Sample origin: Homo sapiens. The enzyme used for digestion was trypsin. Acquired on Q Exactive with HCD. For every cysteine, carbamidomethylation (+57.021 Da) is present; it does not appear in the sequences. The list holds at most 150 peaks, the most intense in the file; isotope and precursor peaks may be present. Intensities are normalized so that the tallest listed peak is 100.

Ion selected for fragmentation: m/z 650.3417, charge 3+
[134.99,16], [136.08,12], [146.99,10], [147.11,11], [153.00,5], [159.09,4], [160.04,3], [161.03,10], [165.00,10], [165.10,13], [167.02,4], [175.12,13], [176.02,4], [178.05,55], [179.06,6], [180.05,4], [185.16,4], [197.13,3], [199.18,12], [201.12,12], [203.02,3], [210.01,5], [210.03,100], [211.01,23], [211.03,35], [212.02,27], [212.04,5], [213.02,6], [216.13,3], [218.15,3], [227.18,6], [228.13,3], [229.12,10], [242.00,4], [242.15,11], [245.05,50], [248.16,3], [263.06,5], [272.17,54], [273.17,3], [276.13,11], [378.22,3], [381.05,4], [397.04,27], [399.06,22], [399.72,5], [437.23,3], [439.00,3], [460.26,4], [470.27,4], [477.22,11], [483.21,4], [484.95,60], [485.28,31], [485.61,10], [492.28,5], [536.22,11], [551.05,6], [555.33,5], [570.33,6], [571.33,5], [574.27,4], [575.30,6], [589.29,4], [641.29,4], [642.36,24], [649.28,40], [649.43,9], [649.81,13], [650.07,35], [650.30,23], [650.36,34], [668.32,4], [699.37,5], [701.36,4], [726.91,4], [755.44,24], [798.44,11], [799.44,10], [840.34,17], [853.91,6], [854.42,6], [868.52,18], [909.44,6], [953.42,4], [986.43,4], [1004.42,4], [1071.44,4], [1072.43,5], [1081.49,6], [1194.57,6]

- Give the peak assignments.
  147.11,y1
248.16,y2
555.33,y5
642.36,y6
755.44,y7
378.22,y7^2
868.52,y8
483.21,b4
840.34,b7
953.42,b8
477.22,b8^2
1081.49,b9
1194.57,b10

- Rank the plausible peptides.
  1. (-17.03)-QQDKNENLQIISVAHTK, very high